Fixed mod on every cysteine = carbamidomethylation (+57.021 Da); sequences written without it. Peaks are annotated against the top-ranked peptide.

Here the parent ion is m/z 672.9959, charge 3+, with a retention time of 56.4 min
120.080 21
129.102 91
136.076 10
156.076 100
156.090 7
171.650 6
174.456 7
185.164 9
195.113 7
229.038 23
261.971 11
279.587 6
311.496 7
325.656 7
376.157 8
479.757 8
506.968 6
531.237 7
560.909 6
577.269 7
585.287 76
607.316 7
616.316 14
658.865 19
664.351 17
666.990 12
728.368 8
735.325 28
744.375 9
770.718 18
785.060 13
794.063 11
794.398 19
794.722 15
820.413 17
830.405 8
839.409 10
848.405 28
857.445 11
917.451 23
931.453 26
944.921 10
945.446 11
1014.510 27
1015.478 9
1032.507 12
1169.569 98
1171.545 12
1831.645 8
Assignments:
120.080  immonium F
156.076  y1
376.157  internal GNFG
531.237  b5
585.287  y10²⁺
666.990  precursor-H2O³⁺
735.325  b7
820.413  a8
848.405  b8
931.453  b17²⁺
1169.569  y10
Suggested sequence: KACGNFGIPCELRVTSAH (90%)
Modified residues: only the fixed ones | Elemental formula: C85H137N27O26S2 | Monoisotopic mass: 2015.9670 Da | Mass error: -0.5 ppm | Matched intensity: 45% | Bonds covered: 4 of 17 | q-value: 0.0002 | From protein: Bifunctional phosphoribosylaminoimidazole carboxylase/phosphoribosylaminoimidazole succinocarboxamide synthetase (PAICS, P22234)

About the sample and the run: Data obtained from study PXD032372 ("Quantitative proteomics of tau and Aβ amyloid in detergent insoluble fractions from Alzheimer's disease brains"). The sample comes from Homo sapiens. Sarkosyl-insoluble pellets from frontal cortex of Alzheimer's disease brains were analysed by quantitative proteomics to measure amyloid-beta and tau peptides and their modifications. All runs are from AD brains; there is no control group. Conditions of this sample: material: frontal cortex; clinical group: Alzheimer's disease. Digestion was done with Lys-N. Instrument: Orbitrap Eclipse (fragmentation by HCD).